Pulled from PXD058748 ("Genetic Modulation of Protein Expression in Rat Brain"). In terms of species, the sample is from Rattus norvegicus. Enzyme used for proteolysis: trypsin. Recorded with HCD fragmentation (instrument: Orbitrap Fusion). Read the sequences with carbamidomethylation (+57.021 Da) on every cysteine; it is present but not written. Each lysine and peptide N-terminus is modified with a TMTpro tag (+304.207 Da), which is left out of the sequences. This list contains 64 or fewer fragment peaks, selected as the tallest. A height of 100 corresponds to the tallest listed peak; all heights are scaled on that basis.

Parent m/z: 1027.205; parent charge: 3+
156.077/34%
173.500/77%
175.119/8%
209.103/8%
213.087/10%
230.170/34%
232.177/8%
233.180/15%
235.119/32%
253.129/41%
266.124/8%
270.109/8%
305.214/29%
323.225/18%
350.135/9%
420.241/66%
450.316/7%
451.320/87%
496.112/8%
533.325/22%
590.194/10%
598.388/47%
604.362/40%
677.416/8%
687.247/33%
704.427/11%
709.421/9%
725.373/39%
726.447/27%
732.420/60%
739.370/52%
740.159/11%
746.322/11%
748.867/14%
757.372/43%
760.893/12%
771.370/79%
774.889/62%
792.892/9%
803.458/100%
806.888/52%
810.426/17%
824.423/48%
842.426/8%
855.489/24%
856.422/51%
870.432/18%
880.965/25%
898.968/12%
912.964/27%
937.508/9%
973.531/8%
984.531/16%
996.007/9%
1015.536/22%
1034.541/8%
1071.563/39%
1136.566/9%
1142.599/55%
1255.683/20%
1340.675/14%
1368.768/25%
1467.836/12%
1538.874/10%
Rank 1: DLAQAPDM[+15.9949]QGGHAVLIASEEQFK
How sure: 0.99
Modified residues: oxidation on M8
Chemical formula: C122[13C]14H217N31[15N]4O43S
Intensity explained: 56%
Bond coverage: 17 of 22
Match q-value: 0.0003
Protein match: Lethal(2) giant larvae protein homolog 1 (Llgl1, Q8K4K5)
Position in protein: 811-833
Taxon: Rattus norvegicus
Fragment assignments:
| m/z | ion |
|---|---|
| 209.103 | internal HA |
| 213.087 | internal PD |
| 266.124 | internal GHA |
| 305.214 | whole tag |
| 420.241 | b1 |
| 451.320 | y1 |
| 533.325 | b2 |
| 598.388 | y2 |
| 604.362 | b3 |
| 704.427 | a4 |
| 709.421 | y3-NH3 |
| 726.447 | y3 |
| 732.420 | b4 |
| 771.370 | b12++ |
| 803.458 | b5 |
| 806.888 | b13++ |
| 855.489 | y4 |
| 856.422 | b14++ |
| 912.964 | b15++ |
| 984.531 | y5 |
| 1015.536 | b7 |
| 1071.563 | y6 |
| 1142.599 | y7 |
| 1255.683 | y8 |
| 1340.675 | b11-CH4SO |
| 1368.768 | y9 |
| 1467.836 | y10 |
| 1538.874 | y11 |